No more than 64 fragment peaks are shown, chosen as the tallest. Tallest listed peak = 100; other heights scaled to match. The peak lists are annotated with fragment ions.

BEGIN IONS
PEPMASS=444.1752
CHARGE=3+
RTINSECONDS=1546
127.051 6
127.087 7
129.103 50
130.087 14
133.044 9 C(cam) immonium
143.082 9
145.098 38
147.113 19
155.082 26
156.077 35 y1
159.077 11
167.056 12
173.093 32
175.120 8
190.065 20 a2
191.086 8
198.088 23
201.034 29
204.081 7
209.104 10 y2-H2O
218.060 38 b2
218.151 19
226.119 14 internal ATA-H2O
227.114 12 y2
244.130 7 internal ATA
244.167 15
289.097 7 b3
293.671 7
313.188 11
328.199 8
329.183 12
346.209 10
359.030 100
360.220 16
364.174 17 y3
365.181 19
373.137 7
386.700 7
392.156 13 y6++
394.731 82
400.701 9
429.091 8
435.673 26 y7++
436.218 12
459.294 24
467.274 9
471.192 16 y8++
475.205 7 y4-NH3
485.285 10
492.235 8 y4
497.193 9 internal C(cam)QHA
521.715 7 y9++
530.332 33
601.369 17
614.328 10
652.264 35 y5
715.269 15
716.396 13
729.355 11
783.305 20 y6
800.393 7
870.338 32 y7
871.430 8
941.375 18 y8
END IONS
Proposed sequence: GC(cam)ATASMC(cam)QHAH, probability 0.99
Theoretical neutral mass: 1329.5013 Da
Precursor mass error: +1.9 ppm
Share of listed intensity explained: 31%
Cleavages seen: 10 of 11
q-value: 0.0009
Taxon: Homo sapiens
Stretches of unproven order: G1-C2

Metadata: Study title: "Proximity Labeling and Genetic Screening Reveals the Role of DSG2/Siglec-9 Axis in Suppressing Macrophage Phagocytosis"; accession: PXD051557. Taxon: Homo sapiens. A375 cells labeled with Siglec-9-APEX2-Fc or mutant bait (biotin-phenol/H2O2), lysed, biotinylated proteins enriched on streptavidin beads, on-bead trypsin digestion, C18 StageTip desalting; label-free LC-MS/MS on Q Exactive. Experimental condition: strain: A375 melanoma cell line; material: cells; extract: streptavidin enrichment of biotinylated proteins. The sample was digested using trypsin. These are HCD spectra acquired on Q Exactive.